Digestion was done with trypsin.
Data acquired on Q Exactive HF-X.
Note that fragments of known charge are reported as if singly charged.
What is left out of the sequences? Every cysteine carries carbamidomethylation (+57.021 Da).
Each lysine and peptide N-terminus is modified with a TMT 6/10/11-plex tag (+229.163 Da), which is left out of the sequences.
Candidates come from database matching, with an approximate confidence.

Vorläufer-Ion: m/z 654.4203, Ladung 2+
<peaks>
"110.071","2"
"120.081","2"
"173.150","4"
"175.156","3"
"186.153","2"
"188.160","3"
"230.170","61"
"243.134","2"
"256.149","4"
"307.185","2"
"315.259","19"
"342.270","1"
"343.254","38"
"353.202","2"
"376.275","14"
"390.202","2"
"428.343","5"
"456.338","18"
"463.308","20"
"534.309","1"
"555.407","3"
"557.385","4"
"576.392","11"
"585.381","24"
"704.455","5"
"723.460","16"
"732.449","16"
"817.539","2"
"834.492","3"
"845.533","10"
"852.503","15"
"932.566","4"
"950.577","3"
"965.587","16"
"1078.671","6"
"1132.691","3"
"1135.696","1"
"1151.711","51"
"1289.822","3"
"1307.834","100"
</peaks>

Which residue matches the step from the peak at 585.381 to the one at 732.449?
The gap amounts to 147.068; the matching residue is phenylalanine (F) at residue mass 147.068.

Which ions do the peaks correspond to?
immonium F	120.081
whole tag	230.170
IE internal	243.134
a1	315.259
b1	343.254
y1	376.275
IEF internal	390.202
a2	428.343
b2	456.338
y2	463.308
a3	557.385
y3	576.392
b3	585.381
a4	704.455
y4	723.460
b4	732.449
a5	817.539
y5-H2O	834.492
b5	845.533
y5	852.503
b6	932.566
y6	965.587
precursor	1307.834

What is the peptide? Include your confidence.
LIEFLSK
Estimated confidence: very high